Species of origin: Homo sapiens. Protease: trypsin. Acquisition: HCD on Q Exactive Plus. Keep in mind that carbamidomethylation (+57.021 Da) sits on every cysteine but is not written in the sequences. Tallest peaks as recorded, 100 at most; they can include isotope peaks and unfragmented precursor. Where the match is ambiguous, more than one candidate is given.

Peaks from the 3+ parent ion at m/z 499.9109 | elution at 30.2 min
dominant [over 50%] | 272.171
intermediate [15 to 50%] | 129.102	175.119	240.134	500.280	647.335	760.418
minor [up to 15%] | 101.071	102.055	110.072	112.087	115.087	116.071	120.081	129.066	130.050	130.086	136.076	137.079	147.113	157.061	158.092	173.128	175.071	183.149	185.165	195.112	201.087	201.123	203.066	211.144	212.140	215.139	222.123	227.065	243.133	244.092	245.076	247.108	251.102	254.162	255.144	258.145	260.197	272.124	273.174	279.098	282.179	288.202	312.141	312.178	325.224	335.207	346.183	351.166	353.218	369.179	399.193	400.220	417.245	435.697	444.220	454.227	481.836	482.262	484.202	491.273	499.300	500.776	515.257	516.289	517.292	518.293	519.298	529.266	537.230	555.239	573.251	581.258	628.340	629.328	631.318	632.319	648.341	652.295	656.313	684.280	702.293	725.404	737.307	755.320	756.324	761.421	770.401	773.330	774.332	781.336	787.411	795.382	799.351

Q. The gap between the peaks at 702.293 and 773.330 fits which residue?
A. The gap is 71.037, which matches alanine (A), residue mass 71.037.

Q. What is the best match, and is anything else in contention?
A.
1. EDEKAEAPLAGDPR, probability 0.99

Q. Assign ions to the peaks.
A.
ion	m/z
internal AG-CO	101.071
a1	102.055
imm. R-NH3	112.087
internal AG	129.066
y1-NH3	158.092
y1	175.119
internal PL-CO	183.149
internal AE	201.087
internal PL	211.144
b2-H2O	227.065
internal EK-H2O	240.134
internal AGD	244.092
b2	245.076
y2-H2O	254.162
y2-NH3	255.144
internal EK	258.145
internal AEA	272.124
y2	272.171
y2 M+1	273.174
internal APL	282.179
internal APLA	353.218
internal AEAP	369.179
internal KAEA	400.220
b8++	435.697
y4	444.220
internal PLAGD	454.227
b4-H2O	484.202
y5	515.257
b5-H2O	555.239
b5	573.251
y6	628.340
b6-H2O	684.280
b6	702.293
b7-H2O	755.320
b7-H2O M+1	756.324
b7	773.330
b7 M+1	774.332

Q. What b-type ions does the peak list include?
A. b2, b5, b6, b7 and b8.

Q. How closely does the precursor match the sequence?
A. Error +0.1 ppm vs. calculated m/z 499.9108.